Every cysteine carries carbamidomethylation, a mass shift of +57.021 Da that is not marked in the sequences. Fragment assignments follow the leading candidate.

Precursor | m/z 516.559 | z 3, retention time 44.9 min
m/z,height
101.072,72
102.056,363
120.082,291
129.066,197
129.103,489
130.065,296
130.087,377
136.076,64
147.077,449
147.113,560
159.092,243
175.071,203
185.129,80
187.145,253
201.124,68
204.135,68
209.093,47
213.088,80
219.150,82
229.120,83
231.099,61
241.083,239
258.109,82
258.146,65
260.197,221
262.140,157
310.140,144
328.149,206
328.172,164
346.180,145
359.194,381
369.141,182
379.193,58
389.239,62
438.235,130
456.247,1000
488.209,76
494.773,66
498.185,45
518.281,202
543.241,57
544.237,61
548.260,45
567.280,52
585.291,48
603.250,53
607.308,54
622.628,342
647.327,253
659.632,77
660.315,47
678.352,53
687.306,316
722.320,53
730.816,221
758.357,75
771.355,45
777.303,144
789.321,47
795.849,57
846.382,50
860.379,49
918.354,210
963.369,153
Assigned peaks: 102.056: imm(E), 129.103: y1-H2O, 130.087: y1-NH3, 147.077: a2, 147.113: y1, 159.092: imm(W), 175.071: b2, 213.088: internal-PD, 262.140: y2, 310.140: internal-PPD, 359.194: y3, 438.235: y4-H2O, 456.247: y4, 488.209: internal-SERN[Deamidated], 567.280: y5-H2O, 585.291: y5, 687.306: y11++, 730.816: y12++, 771.355: y6, 777.303: b7, 963.369: b8
Best candidate: SSSERN[Deamidated]DWEPPDK
Certainty: very strong
Mods: deamidation on N6
Elemental formula: C64H94N18O27
Intensity explained: 53%
Bond coverage: 8 of 12
Species: Homo sapiens
Neutral mass: 1546.655 Da
Residues the ladder does not order: S3-D7

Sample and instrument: The sample was sourced from Homo sapiens. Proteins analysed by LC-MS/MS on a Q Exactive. Experimental condition: method: Q Exactive, LC-MS/MS. Digest: trypsin. The technique used to fragment the peptides was HCD.